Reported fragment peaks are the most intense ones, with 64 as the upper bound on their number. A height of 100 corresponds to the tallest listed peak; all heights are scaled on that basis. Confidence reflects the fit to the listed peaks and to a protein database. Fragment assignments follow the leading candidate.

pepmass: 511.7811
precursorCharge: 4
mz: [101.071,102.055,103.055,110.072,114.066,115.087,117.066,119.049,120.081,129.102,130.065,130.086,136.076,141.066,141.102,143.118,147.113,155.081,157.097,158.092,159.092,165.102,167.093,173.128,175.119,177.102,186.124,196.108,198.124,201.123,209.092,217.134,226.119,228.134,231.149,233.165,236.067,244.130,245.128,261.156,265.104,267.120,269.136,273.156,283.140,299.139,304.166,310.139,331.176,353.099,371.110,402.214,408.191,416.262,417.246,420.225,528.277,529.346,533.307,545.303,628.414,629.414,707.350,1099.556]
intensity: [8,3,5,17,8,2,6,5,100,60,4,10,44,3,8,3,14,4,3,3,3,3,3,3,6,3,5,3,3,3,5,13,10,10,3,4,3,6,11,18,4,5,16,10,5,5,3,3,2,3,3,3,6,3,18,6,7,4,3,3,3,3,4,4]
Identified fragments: 147.113 y1+ +K, 261.156 y2+ +N, 417.246 y4+ +GV, 545.303 y5+ +Q, 1099.556 y9+, 273.156 b2+ +[+57.0215]-SK, 420.225 b3+ +F, 533.307 b4+ +L, 129.102 y1-H2O+, 130.086 y1-NH3+, 244.130 y2-NH3+, 528.277 y5-NH3+, 402.214 b3-H2O+, 117.066 a1+, 157.097 internal GV, 186.124 internal GK, 217.134 internal PF-CO, 228.134 internal IN, 245.128 internal PF, 408.191 internal PFY, 101.071 imm Q, 120.081 imm F, 136.076 imm Y
Proposed peptide: [+57.0215]-SKFLINGKPFYFQGVNK (70%) / another sequence or form (30%)
Observed mass: 2043.095 Da

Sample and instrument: Species of origin: Rattus norvegicus. Recorded for this sample: method: nanoLC-MS/MS, data-dependent acquisition, label-free. For digestion, trypsin was used.